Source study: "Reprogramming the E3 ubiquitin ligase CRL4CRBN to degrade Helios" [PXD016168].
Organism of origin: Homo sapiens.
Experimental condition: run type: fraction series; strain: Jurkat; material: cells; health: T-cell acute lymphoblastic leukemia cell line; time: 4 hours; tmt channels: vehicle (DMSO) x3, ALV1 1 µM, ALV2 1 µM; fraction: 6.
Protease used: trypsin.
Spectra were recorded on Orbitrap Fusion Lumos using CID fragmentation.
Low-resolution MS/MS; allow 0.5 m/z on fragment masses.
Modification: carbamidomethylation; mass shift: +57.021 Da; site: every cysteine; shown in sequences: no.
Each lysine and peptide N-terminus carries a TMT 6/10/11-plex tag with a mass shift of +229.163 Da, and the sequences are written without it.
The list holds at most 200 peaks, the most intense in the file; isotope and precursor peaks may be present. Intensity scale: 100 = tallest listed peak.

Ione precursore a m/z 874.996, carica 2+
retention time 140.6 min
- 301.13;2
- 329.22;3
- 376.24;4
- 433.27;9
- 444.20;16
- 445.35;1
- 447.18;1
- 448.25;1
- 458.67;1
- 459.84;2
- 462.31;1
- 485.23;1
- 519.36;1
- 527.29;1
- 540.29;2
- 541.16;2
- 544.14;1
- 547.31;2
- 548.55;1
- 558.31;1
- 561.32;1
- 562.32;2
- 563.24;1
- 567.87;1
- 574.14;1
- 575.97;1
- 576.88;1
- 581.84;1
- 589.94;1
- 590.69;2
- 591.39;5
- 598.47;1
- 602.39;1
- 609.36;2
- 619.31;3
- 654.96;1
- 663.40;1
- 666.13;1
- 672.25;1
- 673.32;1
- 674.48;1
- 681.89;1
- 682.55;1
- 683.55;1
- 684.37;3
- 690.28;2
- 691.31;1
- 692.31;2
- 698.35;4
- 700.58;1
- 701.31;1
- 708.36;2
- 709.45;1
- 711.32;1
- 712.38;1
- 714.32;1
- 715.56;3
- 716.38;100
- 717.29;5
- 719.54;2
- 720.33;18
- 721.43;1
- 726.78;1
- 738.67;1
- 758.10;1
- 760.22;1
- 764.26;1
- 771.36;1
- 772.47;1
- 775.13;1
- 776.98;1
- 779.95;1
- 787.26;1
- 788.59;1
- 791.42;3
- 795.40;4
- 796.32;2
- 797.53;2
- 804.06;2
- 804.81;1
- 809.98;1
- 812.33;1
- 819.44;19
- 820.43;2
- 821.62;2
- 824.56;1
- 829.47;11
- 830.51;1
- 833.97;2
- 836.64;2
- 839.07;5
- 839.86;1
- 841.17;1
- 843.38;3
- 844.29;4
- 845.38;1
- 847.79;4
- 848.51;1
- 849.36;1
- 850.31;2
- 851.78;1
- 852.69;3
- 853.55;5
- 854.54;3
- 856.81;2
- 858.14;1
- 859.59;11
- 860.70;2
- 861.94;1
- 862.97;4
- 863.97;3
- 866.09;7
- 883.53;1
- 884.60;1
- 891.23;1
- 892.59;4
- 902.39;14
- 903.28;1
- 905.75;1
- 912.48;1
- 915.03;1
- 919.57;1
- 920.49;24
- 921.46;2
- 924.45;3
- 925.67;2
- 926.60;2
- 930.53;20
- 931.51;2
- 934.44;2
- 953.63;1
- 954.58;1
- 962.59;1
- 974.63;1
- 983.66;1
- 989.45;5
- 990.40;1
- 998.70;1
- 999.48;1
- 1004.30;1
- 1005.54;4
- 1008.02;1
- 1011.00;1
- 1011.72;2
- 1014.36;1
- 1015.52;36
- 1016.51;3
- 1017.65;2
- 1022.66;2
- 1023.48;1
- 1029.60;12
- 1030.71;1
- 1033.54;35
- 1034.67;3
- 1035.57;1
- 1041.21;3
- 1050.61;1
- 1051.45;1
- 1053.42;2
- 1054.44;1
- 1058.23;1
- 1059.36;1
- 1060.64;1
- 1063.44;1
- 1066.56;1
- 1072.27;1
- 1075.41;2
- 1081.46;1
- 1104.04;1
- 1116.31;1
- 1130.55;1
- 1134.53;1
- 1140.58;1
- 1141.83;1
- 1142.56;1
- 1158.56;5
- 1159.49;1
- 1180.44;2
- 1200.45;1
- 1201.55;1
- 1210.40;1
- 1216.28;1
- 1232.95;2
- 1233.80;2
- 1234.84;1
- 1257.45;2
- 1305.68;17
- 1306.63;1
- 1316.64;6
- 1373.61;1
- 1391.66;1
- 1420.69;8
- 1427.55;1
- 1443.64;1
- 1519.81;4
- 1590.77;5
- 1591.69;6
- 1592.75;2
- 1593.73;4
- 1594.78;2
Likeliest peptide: VDFEVTIPGEGK, 0.99
Mods: only the fixed ones
Calculated mass: 1747.9762 Da
Bond coverage: 11 of 11
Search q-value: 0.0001
Measured neutral mass: 1747.977 Da
Order not fixed by the main ion series: none
Ions assigned:
376.24	y1
433.27	y2
562.32	y3
619.31	y4
716.38	y5
829.47	y6
930.53	y7
1029.60	y8
1158.56	y9
1305.68	y10
1420.69	y11
329.22	b1
444.20	b2
591.39	b3
720.33	b4
819.44	b5
920.49	b6
1033.54	b7
1316.64	b10
698.35	y5-H2O
902.39	b6-H2O
1015.52	b7-H2O
692.31	a4
791.42	a5
1005.54	a7
866.09	prec-H2O^2
445.35	b2 M+1
563.24	y3 M+1
717.29	y5 M+1
721.43	b4 M+1
820.43	b5 M+1
830.51	y6 M+1
903.28	b6-H2O M+1
921.46	b6 M+1
931.51	y7 M+1
1016.51	b7-H2O M+1
1030.71	y8 M+1
1034.67	b7 M+1
1159.49	y9 M+1
1306.63	y10 M+1